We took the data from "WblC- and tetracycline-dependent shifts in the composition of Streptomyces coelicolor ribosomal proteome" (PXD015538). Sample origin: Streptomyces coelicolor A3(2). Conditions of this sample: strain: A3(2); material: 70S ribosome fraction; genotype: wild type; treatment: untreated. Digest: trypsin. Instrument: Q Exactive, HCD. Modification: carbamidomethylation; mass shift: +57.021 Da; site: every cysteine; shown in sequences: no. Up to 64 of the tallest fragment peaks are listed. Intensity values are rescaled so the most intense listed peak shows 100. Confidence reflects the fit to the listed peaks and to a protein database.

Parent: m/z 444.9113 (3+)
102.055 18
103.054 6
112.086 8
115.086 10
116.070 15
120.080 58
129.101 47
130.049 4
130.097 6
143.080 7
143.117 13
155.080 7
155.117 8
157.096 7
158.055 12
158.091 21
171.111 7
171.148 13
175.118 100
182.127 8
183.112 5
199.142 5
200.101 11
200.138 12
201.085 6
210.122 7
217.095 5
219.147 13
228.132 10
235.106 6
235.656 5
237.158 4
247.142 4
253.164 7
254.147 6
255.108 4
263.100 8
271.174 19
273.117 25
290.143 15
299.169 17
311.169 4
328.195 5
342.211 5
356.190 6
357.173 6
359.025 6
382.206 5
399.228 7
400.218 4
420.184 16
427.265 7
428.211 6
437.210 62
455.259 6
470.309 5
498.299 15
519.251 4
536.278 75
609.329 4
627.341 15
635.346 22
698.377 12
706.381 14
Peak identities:
y1 +R: 175.12
y2 +D: 290.14
y3 +F: 437.21
y4 +V: 536.28
y5 +V: 635.35
y6 +A: 706.38
b2 +AK: 200.14
b3 +A: 271.17
b4 +A: 342.21
b5 +G: 399.23
b6 +V: 498.30
b7 +E: 627.34
b8 +A: 698.38
y1-17: 158.09
y2-17: 273.12
y3-17: 420.18
y4-17: 519.25
b2-18: 182.13
b2-17: 183.11
b3-18: 253.16
b3-17: 254.15
b5-17: 382.21
b7-18: 609.33
int(AA-28): 115.09
int(GV-28): 129.10
int(AA): 143.08
int(AV-28): 143.12
int(GV): 157.10
int(AV): 171.11
int(VV-28): 171.15
int(VV): 199.14
int(AAG): 200.10
int(EA): 201.09
int(VF-28): 219.15
int(AGV): 228.13
int(FD-28): 235.11
int(VF): 247.14
int(FD): 263.10
int(AAGV): 299.17
int(KAAG): 328.20
int(AGVE): 357.17
E immonium: 102.06
R-17 immonium: 112.09
F immonium: 120.08
Suggested sequence: AKAAGVEAVVFDR (good)
Modifications: none
Chemical formula: C59H97N17O18
Calculated mass: 1331.7197 Da
Mass error: -5.8 ppm
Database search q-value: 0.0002